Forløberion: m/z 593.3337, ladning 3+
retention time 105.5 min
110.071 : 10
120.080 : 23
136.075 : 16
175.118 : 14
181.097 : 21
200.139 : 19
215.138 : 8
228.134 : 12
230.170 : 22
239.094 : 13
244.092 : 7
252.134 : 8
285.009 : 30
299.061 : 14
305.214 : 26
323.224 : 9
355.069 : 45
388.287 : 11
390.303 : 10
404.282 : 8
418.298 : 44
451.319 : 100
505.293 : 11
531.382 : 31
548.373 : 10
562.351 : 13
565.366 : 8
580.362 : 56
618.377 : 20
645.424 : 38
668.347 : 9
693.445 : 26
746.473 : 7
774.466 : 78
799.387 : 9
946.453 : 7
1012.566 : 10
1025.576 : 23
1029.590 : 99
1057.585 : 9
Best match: NLANTVTEEILEK[TMTpro], probability 0.85
Calculated monoisotopic mass: 1776.9794 Da
Mass error: -0.1 ppm
Bonds covered: 4 of 12
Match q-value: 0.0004
Protein: Heterogeneous nuclear ribonucleoprotein Q (Syncrip, Q7TMK9)
Protein positions: 344-356
Species: Mus musculus
Neutral mass: 1776.979 Da
What each peak is: 451.32 is y1 +K[TMTpro], 580.36 is y2 +E, 693.45 is y3 +L, 228.13 is b2 +NL, 562.35 is y2-18, 200.14 is a2, 305.21 is tag ion

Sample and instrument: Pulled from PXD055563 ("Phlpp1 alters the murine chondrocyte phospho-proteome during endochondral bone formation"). Derived from Mus musculus. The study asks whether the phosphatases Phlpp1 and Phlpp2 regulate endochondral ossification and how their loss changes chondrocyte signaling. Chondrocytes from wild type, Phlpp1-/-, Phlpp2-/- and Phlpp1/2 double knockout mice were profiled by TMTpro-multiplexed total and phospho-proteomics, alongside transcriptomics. Experimental condition: material: chondrocytes; extract: total protein (unenriched); fraction: 02. The digest was prepared with trypsin. Tandem mass spectra were obtained on Orbitrap Fusion Lumos.